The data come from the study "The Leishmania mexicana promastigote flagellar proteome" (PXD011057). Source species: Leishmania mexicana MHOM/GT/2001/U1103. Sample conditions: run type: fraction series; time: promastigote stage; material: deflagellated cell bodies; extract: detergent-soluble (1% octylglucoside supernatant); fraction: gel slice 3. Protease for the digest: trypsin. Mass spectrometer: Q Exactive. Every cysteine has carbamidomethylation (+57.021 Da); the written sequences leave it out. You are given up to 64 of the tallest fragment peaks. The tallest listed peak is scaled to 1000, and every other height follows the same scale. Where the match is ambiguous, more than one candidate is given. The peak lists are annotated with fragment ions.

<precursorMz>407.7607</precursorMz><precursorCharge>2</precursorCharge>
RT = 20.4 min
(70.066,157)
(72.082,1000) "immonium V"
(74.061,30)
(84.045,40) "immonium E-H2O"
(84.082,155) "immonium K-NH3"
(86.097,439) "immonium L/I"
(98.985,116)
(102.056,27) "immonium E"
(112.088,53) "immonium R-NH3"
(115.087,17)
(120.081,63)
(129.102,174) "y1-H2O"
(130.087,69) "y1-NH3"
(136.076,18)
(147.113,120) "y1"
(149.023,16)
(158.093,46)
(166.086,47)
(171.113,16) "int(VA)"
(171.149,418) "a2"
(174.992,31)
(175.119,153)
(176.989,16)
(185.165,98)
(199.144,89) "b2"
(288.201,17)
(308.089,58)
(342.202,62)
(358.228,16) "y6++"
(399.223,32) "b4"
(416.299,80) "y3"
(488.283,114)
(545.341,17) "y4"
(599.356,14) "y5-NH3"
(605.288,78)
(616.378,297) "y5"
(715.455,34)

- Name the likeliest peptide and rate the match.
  {"VVAELRK": "99%"}